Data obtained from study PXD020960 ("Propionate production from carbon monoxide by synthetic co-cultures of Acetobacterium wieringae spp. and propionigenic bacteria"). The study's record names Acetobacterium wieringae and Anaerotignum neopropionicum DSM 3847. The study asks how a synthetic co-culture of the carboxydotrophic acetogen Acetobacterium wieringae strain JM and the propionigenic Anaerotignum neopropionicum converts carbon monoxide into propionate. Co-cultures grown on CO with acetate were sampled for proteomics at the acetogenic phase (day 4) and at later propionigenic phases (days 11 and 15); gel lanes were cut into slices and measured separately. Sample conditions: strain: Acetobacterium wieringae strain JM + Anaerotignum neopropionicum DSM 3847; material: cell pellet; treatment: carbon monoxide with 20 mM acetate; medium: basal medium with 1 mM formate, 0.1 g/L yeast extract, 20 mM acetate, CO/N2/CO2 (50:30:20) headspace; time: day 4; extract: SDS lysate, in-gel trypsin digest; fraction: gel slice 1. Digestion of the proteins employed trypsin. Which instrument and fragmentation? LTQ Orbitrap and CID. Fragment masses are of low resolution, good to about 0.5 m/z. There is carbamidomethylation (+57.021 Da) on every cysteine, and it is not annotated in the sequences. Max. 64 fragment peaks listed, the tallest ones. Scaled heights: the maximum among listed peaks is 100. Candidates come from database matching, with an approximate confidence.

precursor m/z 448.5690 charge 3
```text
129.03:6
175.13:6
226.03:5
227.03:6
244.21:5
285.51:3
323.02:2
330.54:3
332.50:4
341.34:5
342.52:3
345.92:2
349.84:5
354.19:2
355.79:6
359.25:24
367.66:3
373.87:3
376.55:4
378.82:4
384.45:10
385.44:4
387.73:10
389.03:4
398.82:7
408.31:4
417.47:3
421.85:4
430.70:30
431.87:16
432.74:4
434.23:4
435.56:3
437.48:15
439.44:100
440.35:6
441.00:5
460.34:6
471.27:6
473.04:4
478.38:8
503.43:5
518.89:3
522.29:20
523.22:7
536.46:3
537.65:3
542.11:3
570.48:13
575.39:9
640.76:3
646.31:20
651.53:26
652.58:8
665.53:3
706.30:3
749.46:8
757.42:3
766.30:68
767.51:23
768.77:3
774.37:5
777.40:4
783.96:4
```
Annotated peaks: 387.73: y7++, 437.48: y8++, 460.34: y4, 471.27: b4, 478.38: b9++, 570.48: b5, 575.39: y5, 646.31: y6, 774.37: y7
First choice: NKEVVQADAQNK (confidence 99%)
Precursor mass error: +0.8 ppm
Matched intensity: 16%
Bond coverage: 6 of 11
Source protein: Clostridial hydrophobic W (FXB42_07820, A0A5D0WNU2)
Position in protein: 576-587
Neutral mass: 1342.685 Da
Peptide ends: one end was not made by the enzyme